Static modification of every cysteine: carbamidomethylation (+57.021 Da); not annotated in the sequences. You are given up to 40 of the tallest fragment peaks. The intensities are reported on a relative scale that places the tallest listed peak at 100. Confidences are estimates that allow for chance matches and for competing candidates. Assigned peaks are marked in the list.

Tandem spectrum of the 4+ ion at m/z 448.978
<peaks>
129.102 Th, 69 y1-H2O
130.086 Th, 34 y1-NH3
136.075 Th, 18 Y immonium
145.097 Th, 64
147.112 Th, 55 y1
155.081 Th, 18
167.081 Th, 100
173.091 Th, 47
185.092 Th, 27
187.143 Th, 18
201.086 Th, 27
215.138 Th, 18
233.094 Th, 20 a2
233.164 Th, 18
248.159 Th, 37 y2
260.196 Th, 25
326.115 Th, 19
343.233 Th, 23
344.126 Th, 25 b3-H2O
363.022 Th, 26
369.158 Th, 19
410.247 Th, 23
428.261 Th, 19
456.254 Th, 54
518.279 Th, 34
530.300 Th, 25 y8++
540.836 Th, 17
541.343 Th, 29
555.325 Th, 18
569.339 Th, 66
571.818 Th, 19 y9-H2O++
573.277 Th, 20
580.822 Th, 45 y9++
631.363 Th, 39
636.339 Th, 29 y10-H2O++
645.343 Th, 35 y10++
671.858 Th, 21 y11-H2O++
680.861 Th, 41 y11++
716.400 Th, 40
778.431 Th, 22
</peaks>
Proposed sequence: EMTAAETLERYLHTK
Reliability: high, 90%
PTMs: none
Formula: C77H125N21O26S
Calculated mass: 1791.8825 Da
Explained intensity: 36%
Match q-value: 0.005
Neutral mass: 1791.883 Da
Residues the ladder does not order: E1-A4, L8-H13

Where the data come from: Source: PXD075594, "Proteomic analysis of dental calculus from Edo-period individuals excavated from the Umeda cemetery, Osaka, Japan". Calculus (<10 mg) decalcified with EDTA (Tryps-IN protocol); EDTA supernatant and washed pellet fractions digested with trypsin and Lys-C, C18 StageTip cleanup; LC-MS/MS on Orbitrap Q Exactive Plus. Experimental condition: organism: Homo sapiens; material: dental calculus (archaeological). Digestion of the proteins employed trypsin. Instrument used: Q Exactive Plus. Fragmentation used: HCD.